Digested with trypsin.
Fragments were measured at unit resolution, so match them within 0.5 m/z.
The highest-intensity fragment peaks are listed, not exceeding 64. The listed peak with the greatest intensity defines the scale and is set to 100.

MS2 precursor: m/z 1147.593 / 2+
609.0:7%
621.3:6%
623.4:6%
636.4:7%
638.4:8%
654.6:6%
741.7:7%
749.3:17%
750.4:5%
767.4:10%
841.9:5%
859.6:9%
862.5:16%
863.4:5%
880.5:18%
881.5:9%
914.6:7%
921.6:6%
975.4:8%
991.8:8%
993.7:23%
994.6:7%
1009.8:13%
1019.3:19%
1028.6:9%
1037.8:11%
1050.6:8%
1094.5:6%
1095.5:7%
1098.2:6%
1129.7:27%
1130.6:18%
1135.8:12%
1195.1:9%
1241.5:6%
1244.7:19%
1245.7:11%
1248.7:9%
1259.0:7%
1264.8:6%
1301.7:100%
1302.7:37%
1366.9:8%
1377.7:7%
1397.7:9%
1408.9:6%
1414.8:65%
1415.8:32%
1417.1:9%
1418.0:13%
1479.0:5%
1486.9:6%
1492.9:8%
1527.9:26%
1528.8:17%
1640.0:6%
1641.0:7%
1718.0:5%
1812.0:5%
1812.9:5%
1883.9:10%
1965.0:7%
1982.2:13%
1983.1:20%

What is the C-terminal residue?
Residue: lysine (K).

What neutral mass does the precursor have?
2293.171 Da [(m/z − 1.00728) × 2].

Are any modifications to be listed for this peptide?
Yes. What should be reported: carbamidomethylation on C15 and a heavy SILAC label on K22.

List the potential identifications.
1) EQPDALLILGDTNSC[Carbamidomethyl]LAAVSAK[Label:13C(6)15N(2)] (99%)

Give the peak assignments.
b6-18 (636.4), b6 (654.6), b7-18 (749.3), b7 (767.4), b8-18 (862.5), b8 (880.5), b8 M+1 (881.5), y9 (914.6), b9 (993.7), b9 M+1 (994.6), y20^2 (1019.3), y10 (1028.6), b10 (1050.6), y11 (1129.7), y11 M+1 (1130.6), y12 (1244.7), y12 M+1 (1245.7), b12-18 (1248.7), y13 (1301.7), y13 M+1 (1302.7), y14-17 (1397.7), y14 (1414.8), y14 M+1 (1415.8), y15 (1527.9), y15 M+1 (1528.8), y16 (1641.0), b17 (1812.0), b17 M+1 (1812.9), b19-17 (1965.0), b19 (1982.2)

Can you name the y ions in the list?
y9, y10, y11, y12, y13, y14, y15, y16 and y20.

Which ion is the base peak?
Identity of m/z 1301.7: y13 - the last 13 residues (GDTNSCLAAVSAK), charge 1+.

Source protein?
Capsular polysaccharide synthesis enzyme CapG (capG, A0A0H3K5M7), residues 87 to 108.

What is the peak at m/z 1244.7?
At m/z 1244.7: y12, corresponding to the last 12 residues (DTNSCLAAVSAK), charge 1+.